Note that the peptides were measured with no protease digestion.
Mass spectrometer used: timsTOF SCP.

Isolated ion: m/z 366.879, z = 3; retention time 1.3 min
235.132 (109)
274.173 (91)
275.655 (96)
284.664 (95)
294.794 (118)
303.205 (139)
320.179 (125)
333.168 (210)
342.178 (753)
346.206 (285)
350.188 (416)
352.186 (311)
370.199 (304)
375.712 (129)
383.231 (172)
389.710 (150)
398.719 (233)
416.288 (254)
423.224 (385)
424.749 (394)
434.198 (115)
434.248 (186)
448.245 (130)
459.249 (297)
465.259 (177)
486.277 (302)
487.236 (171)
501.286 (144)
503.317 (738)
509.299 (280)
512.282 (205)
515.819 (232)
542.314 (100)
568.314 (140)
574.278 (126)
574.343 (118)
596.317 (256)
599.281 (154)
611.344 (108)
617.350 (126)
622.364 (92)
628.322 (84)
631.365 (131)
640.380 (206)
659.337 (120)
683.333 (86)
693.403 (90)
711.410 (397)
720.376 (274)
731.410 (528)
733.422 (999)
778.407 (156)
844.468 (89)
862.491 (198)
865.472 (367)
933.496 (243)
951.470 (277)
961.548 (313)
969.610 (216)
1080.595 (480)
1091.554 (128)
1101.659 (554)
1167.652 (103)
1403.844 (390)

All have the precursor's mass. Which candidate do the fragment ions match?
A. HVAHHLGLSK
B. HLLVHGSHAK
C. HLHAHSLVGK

Chosen: C (HLHAHSLVGK).

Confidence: high
Identified fragments:
303.205  y3
333.168  b6-H2O++
342.178  b6++
370.199  b3-H2O
389.710  b7-H2O++
398.719  b7++
416.288  y4
424.749  y8++
448.245  b8++
459.249  b4
486.277  y5-NH3
503.317  y5
568.314  a5
596.317  b5
622.364  y6-H2O
640.380  y6
683.333  b6
693.403  y7-H2O
711.410  y7
778.407  b7-H2O
961.548  y9